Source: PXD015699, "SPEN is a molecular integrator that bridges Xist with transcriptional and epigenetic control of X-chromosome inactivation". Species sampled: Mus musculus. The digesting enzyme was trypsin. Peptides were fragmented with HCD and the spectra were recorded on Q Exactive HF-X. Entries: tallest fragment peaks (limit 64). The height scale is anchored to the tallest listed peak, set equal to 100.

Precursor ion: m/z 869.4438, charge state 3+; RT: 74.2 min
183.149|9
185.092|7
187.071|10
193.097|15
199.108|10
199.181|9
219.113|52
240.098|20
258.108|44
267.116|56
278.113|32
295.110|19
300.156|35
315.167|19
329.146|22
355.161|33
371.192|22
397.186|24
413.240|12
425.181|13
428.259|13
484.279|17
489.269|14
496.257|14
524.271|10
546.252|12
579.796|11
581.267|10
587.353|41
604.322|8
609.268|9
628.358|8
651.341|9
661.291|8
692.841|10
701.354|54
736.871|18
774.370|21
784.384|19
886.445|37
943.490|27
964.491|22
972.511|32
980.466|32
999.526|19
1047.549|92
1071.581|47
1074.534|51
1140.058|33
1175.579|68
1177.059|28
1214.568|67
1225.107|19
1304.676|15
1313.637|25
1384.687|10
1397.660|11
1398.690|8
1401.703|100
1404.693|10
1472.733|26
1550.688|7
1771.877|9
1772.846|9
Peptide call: YMNSLLIGELAPEQPSFEPTKNK [strong]
Chemical formula: C117H184N28O37S
Precursor mass error: -0.1 ppm
Cleavages seen: 7 of 22
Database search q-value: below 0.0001
Order not shown by the fragments: Y1-M2, N3-L5, G8-L10, P12-Q14, P15-E18, P19-K23
Peak labels: 267.116 a2; 295.110 b2; 300.156 int IGE; 315.167 int NSL; 355.161 int PEQ; 371.192 int GELA; 413.240 int LIGE; 524.271 y9^2+; 579.796 y10-NH3^2+; 587.353 y5; 609.268 b5; 692.841 y12-NH3^2+; 701.354 y12^2+; 736.871 y13^2+; 886.445 y16^2+; 999.526 y18^2+; 1047.549 y9; 1384.687 y12-NH3; 1401.703 y12; 1472.733 y13; 1771.877 y16